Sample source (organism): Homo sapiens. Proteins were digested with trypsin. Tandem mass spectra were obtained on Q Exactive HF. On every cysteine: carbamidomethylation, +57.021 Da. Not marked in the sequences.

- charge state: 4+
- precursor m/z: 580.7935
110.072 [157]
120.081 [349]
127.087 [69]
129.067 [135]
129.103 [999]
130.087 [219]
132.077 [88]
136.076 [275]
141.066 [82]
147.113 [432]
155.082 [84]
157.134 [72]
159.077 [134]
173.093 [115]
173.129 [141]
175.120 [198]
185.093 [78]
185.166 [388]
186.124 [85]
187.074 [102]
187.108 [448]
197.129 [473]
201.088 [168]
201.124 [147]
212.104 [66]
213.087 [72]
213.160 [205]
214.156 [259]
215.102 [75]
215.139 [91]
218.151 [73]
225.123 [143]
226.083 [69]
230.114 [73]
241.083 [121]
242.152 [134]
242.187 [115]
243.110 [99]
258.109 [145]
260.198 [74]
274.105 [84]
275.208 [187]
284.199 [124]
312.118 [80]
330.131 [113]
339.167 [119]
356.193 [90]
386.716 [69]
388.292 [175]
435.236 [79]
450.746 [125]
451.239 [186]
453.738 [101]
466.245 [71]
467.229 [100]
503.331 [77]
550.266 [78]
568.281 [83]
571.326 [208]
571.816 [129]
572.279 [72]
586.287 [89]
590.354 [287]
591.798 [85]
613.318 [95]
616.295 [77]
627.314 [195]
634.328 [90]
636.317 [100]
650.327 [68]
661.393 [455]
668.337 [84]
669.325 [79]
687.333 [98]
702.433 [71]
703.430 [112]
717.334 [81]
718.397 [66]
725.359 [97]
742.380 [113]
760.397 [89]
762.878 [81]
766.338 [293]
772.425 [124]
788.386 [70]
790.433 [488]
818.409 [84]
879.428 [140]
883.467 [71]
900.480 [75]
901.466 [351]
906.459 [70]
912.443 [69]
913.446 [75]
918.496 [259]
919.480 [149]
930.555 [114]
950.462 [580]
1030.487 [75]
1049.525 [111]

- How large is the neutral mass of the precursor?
  By the relation M = (m/z − 1.00728) × 4, M is 2319.145 Da.

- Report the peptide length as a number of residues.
  21 amino acid residues.

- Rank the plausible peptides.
  QLNQTTGKAEEAMQEASDLKK [very strong, 99%]

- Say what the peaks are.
  147.113 is y1; 275.208 is y2; 388.292 is y3; 590.354 is y5; 661.393 is y6; 790.433 is y7; 918.496 is y8; 1049.525 is y9; 725.359 is y13++; 242.152 is b2; 356.193 is b3; 636.317 is b12++; 129.103 is y1-H2O; 130.087 is y1-NH3; 772.425 is y7-H2O; 386.716 is y7-H2O++; 900.480 is y8-H2O; 901.466 is y8-NH3; 450.746 is y8-H2O++; 451.239 is y8-NH3++; 616.295 is y11-H2O++; 225.123 is b2-NH3; 339.167 is b3-NH3; 466.245 is b4-H2O; 467.229 is b4-NH3; 568.281 is b5-NH3; 668.337 is b6-H2O; 669.325 is b6-NH3; 591.798 is b11-H2O++; 627.314 is b12-H2O++; 214.156 is a2; 274.105 is internal ASD; 312.118 is internal AEE-H2O; 330.131 is internal AEE